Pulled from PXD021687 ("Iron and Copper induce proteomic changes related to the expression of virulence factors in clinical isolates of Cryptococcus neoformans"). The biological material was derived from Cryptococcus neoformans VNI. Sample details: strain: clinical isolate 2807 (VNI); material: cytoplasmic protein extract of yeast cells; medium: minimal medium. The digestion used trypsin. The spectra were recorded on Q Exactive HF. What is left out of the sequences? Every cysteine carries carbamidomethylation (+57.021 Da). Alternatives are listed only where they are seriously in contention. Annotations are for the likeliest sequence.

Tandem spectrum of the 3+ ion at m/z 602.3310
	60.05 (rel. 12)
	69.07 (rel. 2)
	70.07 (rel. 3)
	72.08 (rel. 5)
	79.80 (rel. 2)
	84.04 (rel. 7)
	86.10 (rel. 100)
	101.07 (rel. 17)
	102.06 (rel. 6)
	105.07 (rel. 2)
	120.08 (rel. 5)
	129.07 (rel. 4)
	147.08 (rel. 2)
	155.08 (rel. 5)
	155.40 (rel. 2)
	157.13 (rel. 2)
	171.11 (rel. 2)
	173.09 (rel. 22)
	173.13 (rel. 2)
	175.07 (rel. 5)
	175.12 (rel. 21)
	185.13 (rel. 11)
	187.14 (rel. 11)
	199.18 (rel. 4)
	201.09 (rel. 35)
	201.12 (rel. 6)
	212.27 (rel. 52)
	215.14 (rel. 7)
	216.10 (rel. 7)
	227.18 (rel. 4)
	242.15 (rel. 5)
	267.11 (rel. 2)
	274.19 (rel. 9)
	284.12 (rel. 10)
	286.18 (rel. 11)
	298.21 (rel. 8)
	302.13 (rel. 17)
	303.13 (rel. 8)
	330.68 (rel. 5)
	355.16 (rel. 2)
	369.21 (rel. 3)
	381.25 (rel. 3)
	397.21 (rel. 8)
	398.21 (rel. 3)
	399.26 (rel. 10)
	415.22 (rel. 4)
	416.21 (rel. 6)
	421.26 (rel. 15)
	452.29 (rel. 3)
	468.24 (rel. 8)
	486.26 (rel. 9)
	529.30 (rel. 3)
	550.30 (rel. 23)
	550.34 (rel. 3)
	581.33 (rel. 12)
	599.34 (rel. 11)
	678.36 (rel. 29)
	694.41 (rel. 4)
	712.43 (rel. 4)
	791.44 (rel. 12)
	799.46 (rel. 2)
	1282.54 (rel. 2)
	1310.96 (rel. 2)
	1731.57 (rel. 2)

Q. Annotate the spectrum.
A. y_1 at 175.12 | y_2 at 274.19 | y_3 at 421.26 | y_4 at 550.30 | y_5 at 678.36 | y_6 at 791.44 | b_2 at 201.09 | b_3 at 302.13 | b_4 at 415.22 | b_5 at 486.26 | b_6 at 599.34 | b_7 at 712.43 | b_8 at 799.46 | y_5-H2O^2+ at 330.68 | b_3-H2O at 284.12 | b_4-H2O at 397.21 | b_5-H2O at 468.24 | b_6-H2O at 581.33 | b_7-H2O at 694.41 | a_2 at 173.09 | int SS-CO at 147.08 | int IA-CO at 157.13 | int IS-CO at 173.13 | int SS at 175.07 | int IA at 185.13 | int TI-CO at 187.14 | int LI-CO at 199.18 | int IS at 201.12 | int TI at 215.14 | int SQ at 216.10 | int LI at 227.18 | int QL at 242.15 | int TIA at 286.18 | int IAL at 298.21 | int SSQ at 303.13 | int TIAL at 399.26 | int ISSQ at 416.21 | immonium S at 60.05 | immonium V at 72.08 | immonium E-H2O at 84.04 | immonium L/I at 86.10 | immonium Q at 101.07 | immonium E at 102.06 | immonium F at 120.08

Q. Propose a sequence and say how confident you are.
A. {"AETIALISSQLQEFVR": 0.99}

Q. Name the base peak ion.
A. It is immonium L/I at m/z 86.10: the immonium ion of leucine or isoleucine.

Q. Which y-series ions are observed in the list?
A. y1, y2, y3, y4, y5 and y6.

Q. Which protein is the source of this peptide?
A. Urease (URE1, O13465), residues 33 to 48.